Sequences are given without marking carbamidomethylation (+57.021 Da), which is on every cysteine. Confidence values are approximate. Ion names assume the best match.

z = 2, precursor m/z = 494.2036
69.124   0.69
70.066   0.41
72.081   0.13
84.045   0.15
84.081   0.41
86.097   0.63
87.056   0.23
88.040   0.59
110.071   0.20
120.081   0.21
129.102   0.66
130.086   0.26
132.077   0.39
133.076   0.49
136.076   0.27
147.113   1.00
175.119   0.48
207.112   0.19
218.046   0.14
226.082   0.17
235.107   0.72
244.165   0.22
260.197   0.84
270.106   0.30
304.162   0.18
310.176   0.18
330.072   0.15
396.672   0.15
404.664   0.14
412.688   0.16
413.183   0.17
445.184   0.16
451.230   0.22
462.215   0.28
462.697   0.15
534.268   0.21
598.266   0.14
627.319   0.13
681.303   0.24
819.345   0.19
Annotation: 84.045 is immonium E-H2O; 87.056 is a1+; 120.081 is immonium F; 175.119 is y1+; 226.082 is b2-NH3+; 304.162 is y2+; 451.230 is y3+; 534.268 is y4-CH4SO+; 598.266 is y4+; 681.303 is y5-CH4SO+
Likeliest peptide: NQM[Oxidation]M[Oxidation]FER
Probability correct: 0.90
PTMs: oxidation on M3 and oxidation on M4
Monoisotopic mass: 986.3950 Da
Mass error: -2.4 ppm
Explained intensity: 18%
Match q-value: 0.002
Protein: Internexin neuronal intermediate filament protein, alpha b (inab, F1Q8F1)
Location: 154-160
Species: Danio rerio
Precursor neutral mass: 986.393 Da

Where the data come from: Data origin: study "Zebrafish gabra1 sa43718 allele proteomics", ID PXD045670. Species: Danio rerio. Proteomics of whole brain homogenates from zebrafish larvae carrying the gabra1 sa43718 nonsense allele compared with wildtype siblings. Pools of nine brains per genotype with two biological replicates were analysed to find proteins with abnormal expression after loss of gabra1 function. TCA precipitation, PreOmics iST tryptic digestion, C18 nanoLC (180 min gradient), Q Exactive Plus DDA top10 positive mode, label-free spectral counts. Digestion: trypsin.